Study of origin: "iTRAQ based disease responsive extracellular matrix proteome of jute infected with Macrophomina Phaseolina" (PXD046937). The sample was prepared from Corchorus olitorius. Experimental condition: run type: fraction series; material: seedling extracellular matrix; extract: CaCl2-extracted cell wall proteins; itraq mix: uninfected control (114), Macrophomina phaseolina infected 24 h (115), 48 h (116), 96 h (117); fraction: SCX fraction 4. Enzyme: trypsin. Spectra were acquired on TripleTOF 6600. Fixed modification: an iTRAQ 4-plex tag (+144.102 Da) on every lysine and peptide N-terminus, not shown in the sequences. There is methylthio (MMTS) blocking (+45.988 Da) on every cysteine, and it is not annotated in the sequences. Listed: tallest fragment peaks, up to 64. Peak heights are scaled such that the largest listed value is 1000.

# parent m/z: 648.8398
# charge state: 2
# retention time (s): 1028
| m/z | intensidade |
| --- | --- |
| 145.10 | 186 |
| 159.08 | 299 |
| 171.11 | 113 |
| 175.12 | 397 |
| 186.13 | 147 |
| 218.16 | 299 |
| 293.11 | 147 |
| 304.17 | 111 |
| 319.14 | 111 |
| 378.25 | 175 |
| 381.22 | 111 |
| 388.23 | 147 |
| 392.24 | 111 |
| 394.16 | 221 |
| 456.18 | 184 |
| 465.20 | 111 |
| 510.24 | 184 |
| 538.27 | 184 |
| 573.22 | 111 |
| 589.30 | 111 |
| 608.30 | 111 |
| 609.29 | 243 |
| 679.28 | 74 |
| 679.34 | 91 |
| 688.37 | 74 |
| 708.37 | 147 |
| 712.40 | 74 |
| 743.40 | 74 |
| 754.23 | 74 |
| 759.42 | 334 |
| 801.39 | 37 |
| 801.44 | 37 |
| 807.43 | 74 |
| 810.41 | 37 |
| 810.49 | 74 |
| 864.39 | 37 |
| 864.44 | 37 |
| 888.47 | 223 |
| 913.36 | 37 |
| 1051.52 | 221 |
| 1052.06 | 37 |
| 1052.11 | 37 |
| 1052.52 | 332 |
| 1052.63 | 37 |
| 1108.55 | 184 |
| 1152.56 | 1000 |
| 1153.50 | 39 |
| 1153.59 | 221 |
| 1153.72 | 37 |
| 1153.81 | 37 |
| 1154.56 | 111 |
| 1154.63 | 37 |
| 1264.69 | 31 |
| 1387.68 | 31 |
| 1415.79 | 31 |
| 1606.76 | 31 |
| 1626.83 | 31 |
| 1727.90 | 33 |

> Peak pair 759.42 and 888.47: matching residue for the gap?
A difference of 129.05 is observed; it matches glutamate (E), residue mass 129.04.

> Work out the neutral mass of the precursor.
It is 1295.665 Da, since (m/z − 1.00728) × 2 gives that value.

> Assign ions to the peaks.
175.12 → y1+
589.30 → y4+
688.37 → y5+
759.42 → y6+
888.47 → y7+
1051.52 → y8+
538.27 → b3+
609.29 → b4+
708.37 → b5+
807.43 → b6+
218.16 → a1+

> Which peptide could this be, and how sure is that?
TYEAVVWER (prob. 0.99)

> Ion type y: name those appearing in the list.
y1, y4, y5, y6, y7 and y8.